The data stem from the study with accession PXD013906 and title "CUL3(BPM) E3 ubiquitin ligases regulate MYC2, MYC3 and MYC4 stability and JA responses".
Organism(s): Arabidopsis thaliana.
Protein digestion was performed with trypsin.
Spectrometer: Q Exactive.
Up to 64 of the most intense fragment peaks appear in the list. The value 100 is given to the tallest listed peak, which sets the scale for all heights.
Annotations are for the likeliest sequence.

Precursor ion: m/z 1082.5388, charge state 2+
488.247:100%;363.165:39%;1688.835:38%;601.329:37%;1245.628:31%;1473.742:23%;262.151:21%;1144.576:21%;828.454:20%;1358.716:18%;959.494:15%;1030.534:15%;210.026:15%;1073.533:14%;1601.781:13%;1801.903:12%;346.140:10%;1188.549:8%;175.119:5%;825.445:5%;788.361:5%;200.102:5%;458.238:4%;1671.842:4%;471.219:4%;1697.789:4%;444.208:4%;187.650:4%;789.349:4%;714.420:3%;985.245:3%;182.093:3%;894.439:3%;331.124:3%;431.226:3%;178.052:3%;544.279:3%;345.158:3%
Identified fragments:
175.119,y1
182.093,b2-H2O
200.102,b2
262.151,y2
331.124,internal SQD
345.158,b3-H2O
346.140,b3-NH3
363.165,b3
444.208,internal LSQD
458.238,b4-H2O
471.219,y4-NH3
488.247,y4
601.329,y5
714.420,y6
788.361,b7-H2O
789.349,b7-NH3
828.454,y7
959.494,y8
1030.534,y9
1073.533,precursor-H2O²⁺
1144.576,y10
1188.549,b11-NH3
1245.628,y11
1358.716,y12
1473.742,y13
1601.781,y14
1688.835,y15
1801.903,y16
Proposed peptide: QAYLSQDLTNAMNILPESR
Probability correct: 99%
Molecular formula: C92H150N26O32S
Calculated mass: 2163.0630 Da
Error: +0.0 ppm
Explained intensity: 91%
Bonds covered: 16 of 18
Order not shown by the fragments: Q1-A2, P16-E17